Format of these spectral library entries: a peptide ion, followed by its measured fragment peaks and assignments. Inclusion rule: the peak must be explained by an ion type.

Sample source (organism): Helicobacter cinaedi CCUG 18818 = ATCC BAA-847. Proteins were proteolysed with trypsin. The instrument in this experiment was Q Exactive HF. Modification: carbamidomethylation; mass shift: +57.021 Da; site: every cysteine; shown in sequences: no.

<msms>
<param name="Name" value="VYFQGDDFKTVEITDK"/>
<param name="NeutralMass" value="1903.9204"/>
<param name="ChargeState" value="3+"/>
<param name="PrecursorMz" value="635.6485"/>
<data>
<ion productMz="136.076" i="999" assignment="Y immonium"/>
<ion productMz="129.102" i="621" assignment="y1-H2O"/>
<ion productMz="120.081" i="586" assignment="F immonium"/>
<ion productMz="235.144" i="558" assignment="a2"/>
<ion productMz="147.113" i="295" assignment="y1"/>
<ion productMz="262.140" i="220" assignment="y2"/>
<ion productMz="363.186" i="203" assignment="y3"/>
<ion productMz="805.433" i="183" assignment="y7"/>
<ion productMz="130.086" i="171" assignment="y1-NH3"/>
<ion productMz="739.856" i="134" assignment="y13-NH3^2+"/>
<ion productMz="822.394" i="131" assignment="b14^2+"/>
<ion productMz="276.134" i="116" assignment="internal-FQ"/>
<ion productMz="821.899" i="98" assignment="y14^2+"/>
<ion productMz="1367.663" i="98" assignment="y12"/>
<ion productMz="605.318" i="98" assignment="y5"/>
<ion productMz="684.334" i="88" assignment="y12^2+"/>
<ion productMz="933.525" i="87" assignment="y8"/>
<ion productMz="476.269" i="74" assignment="y4"/>
<ion productMz="101.072" i="68" assignment="Q immonium"/>
<ion productMz="201.124" i="68" assignment="internal-TV"/>
<ion productMz="704.385" i="60" assignment="y6"/>
<ion productMz="215.139" i="58" assignment="internal-IT"/>
<ion productMz="540.799" i="58" assignment="y9^2+"/>
<ion productMz="186.088" i="47" assignment="internal-QG"/>
<ion productMz="244.133" i="47" assignment="y2-H2O"/>
<ion productMz="1080.590" i="45" assignment="y9"/>
<ion productMz="748.866" i="42" assignment="y13^2+ isotope"/>
<ion productMz="1195.623" i="40" assignment="y10"/>
<ion productMz="173.128" i="40" assignment="internal-TV-CO"/>
<ion productMz="102.055" i="38" assignment="E immonium"/>
<ion productMz="225.124" i="37" assignment="internal-EI-H2O"/>
<ion productMz="748.364" i="36" assignment="y13^2+"/>
<ion productMz="187.144" i="34" assignment="internal-IT-CO"/>
<ion productMz="243.134" i="33" assignment="internal-EI"/>
<ion productMz="288.082" i="33" assignment="internal-GDD"/>
<ion productMz="276.169" i="32" assignment="internal-FK"/>
<ion productMz="197.130" i="31" assignment="internal-IT-H2O"/>
</data>
</msms>
Reliability: secure

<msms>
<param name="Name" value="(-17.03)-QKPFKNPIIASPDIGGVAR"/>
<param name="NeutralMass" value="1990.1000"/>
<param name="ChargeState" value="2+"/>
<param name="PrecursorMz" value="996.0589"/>
<data>
<ion productMz="1265.723" i="999" assignment="y13"/>
<ion productMz="1379.762" i="393" assignment="y14"/>
<ion productMz="572.352" i="358" assignment="y6"/>
<ion productMz="942.498" i="349" assignment="y10"/>
<ion productMz="709.376" i="244" assignment="b6-NH3"/>
<ion productMz="708.383" i="231" assignment="b6-H2O"/>
<ion productMz="373.222" i="218" assignment="internal-KPF"/>
<ion productMz="1055.583" i="210" assignment="y11"/>
<ion productMz="612.352" i="195" assignment="b5"/>
<ion productMz="726.391" i="180" assignment="b6"/>
<ion productMz="871.460" i="175" assignment="y9"/>
<ion productMz="784.434" i="118" assignment="y8"/>
<ion productMz="484.258" i="115" assignment="b4"/>
<ion productMz="245.130" i="114" assignment="internal-PF"/>
<ion productMz="487.268" i="110" assignment="internal-PFKN"/>
<ion productMz="217.133" i="78" assignment="internal-PF-CO"/>
<ion productMz="1168.663" i="58" assignment="y12"/>
<ion productMz="337.189" i="57" assignment="b3"/>
<ion productMz="459.266" i="56" assignment="y5"/>
<ion productMz="240.134" i="54" assignment="b2"/>
<ion productMz="175.119" i="52" assignment="y1"/>
<ion productMz="876.491" i="51" assignment="y17^2+"/>
<ion productMz="1120.645" i="46" assignment="b10"/>
<ion productMz="681.371" i="46" assignment="y14-H2O^2+"/>
<ion productMz="1049.616" i="45" assignment="b9"/>
<ion productMz="987.541" i="42" assignment="parent-NH3^2+"/>
<ion productMz="1207.678" i="42" assignment="b11"/>
<ion productMz="456.262" i="41" assignment="a4"/>
<ion productMz="276.170" i="36" assignment="internal-FK"/>
<ion productMz="325.187" i="35" assignment="internal-NPI"/>
<ion productMz="936.532" i="31" assignment="b8"/>
<ion productMz="919.493" i="30" assignment="b8-NH3"/>
</data>
</msms>
Reliability: secure

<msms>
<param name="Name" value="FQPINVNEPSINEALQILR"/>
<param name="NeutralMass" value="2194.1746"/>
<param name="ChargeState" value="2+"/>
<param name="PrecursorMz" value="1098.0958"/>
<data>
<ion productMz="1253.721" i="999" assignment="y11"/>
<ion productMz="1496.808" i="432" assignment="y13"/>
<ion productMz="325.187" i="369" assignment="internal-PIN"/>
<ion productMz="276.134" i="264" assignment="b2"/>
<ion productMz="183.149" i="192" assignment="internal-PI-CO"/>
<ion productMz="1382.764" i="176" assignment="y12"/>
<ion productMz="424.255" i="173" assignment="internal-PINV"/>
<ion productMz="120.081" i="172" assignment="F immonium"/>
<ion productMz="1709.921" i="156" assignment="y15"/>
<ion productMz="667.341" i="135" assignment="internal-PINVNE"/>
<ion productMz="1595.875" i="124" assignment="y14"/>
<ion productMz="956.551" i="123" assignment="y8"/>
<ion productMz="211.144" i="103" assignment="internal-PI"/>
<ion productMz="713.467" i="77" assignment="y6"/>
<ion productMz="1920.056" i="63" assignment="y17"/>
<ion productMz="960.533" i="63" assignment="y17^2+"/>
<ion productMz="538.299" i="61" assignment="internal-PINVN"/>
<ion productMz="1156.664" i="56" assignment="y10"/>
<ion productMz="214.119" i="55" assignment="internal-NV"/>
<ion productMz="529.345" i="54" assignment="y4"/>
<ion productMz="175.119" i="52" assignment="y1"/>
<ion productMz="259.107" i="50" assignment="b2-NH3"/>
<ion productMz="1479.782" i="48" assignment="y13-NH3"/>
<ion productMz="401.286" i="47" assignment="y3"/>
<ion productMz="583.288" i="45" assignment="b5-NH3"/>
<ion productMz="288.202" i="44" assignment="y2"/>
<ion productMz="699.384" i="43" assignment="b6"/>
<ion productMz="186.124" i="41" assignment="internal-NV-CO"/>
<ion productMz="457.204" i="38" assignment="internal-NVNE"/>
<ion productMz="642.431" i="38" assignment="y5"/>
<ion productMz="1236.695" i="37" assignment="y11-NH3"/>
<ion productMz="1069.638" i="37" assignment="y9"/>
<ion productMz="952.024" i="36" assignment="y17-NH3^2+"/>
<ion productMz="842.511" i="36" assignment="y7"/>
<ion productMz="373.187" i="36" assignment="b3"/>
<ion productMz="244.093" i="35" assignment="internal-NE"/>
<ion productMz="1364.748" i="35" assignment="y12-H2O"/>
<ion productMz="627.363" i="32" assignment="y11^2+"/>
<ion productMz="1692.878" i="28" assignment="y15-NH3"/>
<ion productMz="339.202" i="27" assignment="internal-QPI"/>
<ion productMz="328.165" i="23" assignment="internal-NVN"/>
<ion productMz="1015.555" i="22" assignment="y18-H2O^2+"/>
<ion productMz="600.318" i="21" assignment="b5"/>
<ion productMz="682.357" i="21" assignment="b6-NH3"/>
<ion productMz="1235.713" i="20" assignment="y11-H2O"/>
<ion productMz="1823.005" i="19" assignment="y16"/>
<ion productMz="942.466" i="18" assignment="b8"/>
<ion productMz="228.134" i="18" assignment="internal-IN"/>
<ion productMz="486.276" i="18" assignment="b4"/>
<ion productMz="458.276" i="15" assignment="a4"/>
<ion productMz="925.442" i="15" assignment="b8-NH3"/>
<ion productMz="612.299" i="10" assignment="internal-PSINEA"/>
</data>
</msms>
Reliability: secure

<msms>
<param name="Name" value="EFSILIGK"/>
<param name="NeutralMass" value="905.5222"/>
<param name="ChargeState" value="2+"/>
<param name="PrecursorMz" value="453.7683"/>
<data>
<ion productMz="204.134" i="999" assignment="y2"/>
<ion productMz="430.303" i="555" assignment="y4"/>
<ion productMz="317.218" i="486" assignment="y3"/>
<ion productMz="249.124" i="455" assignment="a2"/>
<ion productMz="120.081" i="451" assignment="F immonium"/>
<ion productMz="129.102" i="336" assignment="y1-H2O"/>
<ion productMz="630.417" i="322" assignment="y6"/>
<ion productMz="147.113" i="295" assignment="y1"/>
<ion productMz="314.208" i="281" assignment="internal-SIL"/>
<ion productMz="186.124" i="186" assignment="y2-H2O"/>
<ion productMz="130.086" i="140" assignment="y1-NH3"/>
<ion productMz="543.386" i="131" assignment="y5"/>
<ion productMz="459.224" i="116" assignment="b4-H2O"/>
<ion productMz="346.141" i="112" assignment="b3-H2O"/>
<ion productMz="259.108" i="111" assignment="b2-H2O"/>
<ion productMz="277.119" i="45" assignment="b2"/>
<ion productMz="572.309" i="35" assignment="b5-H2O"/>
<ion productMz="102.056" i="29" assignment="a1"/>
<ion productMz="284.197" i="29" assignment="internal-LIG"/>
<ion productMz="187.109" i="28" assignment="y2-NH3"/>
<ion productMz="101.106" i="17" assignment="K immonium"/>
</data>
</msms>
Reliability: secure